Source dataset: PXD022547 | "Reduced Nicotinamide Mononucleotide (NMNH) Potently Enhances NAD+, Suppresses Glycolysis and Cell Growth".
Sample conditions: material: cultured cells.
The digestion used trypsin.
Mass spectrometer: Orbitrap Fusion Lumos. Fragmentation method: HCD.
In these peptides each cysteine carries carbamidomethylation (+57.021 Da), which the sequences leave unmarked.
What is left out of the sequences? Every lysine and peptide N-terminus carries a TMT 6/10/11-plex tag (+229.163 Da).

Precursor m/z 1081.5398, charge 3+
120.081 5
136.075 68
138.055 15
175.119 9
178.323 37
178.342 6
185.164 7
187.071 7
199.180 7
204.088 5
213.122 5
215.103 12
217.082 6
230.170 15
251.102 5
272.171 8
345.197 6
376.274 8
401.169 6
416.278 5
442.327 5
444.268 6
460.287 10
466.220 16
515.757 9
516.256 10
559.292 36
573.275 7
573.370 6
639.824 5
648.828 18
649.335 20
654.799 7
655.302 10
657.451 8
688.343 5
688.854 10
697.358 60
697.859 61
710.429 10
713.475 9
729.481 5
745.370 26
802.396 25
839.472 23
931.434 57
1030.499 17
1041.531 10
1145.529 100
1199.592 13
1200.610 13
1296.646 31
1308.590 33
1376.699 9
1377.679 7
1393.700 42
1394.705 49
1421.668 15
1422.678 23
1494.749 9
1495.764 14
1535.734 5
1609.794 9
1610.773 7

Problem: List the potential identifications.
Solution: {"DVDWGEVDYLIVDTPPGTSDEHLSVVR": "confident, 99%"}

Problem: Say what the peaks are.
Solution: 175.119 y1, 460.287 y4, 573.370 y5, 710.429 y6, 839.472 y7, 1041.531 y9, 1199.592 y11, 1296.646 y12, 648.828 y12^2+, 1393.700 y13, 697.358 y13^2+, 1494.749 y14, 1609.794 y15, 345.197 b1, 444.268 b2, 559.292 b3, 745.370 b4, 802.396 b5, 931.434 b6, 1030.499 b7, 1145.529 b8, 1308.590 b9, 1421.668 b10, 639.824 y12-H2O^2+, 688.343 y13-H2O^2+, 187.071 GE internal, 215.103 VD internal, 217.082 DT internal, 401.169 GEVD internal, 136.075 imm Y, 230.170 intact tag, 649.335 y12^2+ isotope, 697.859 y13^2+ isotope, 1394.705 y13 isotope, 1422.678 b10 isotope, 1495.764 y14 isotope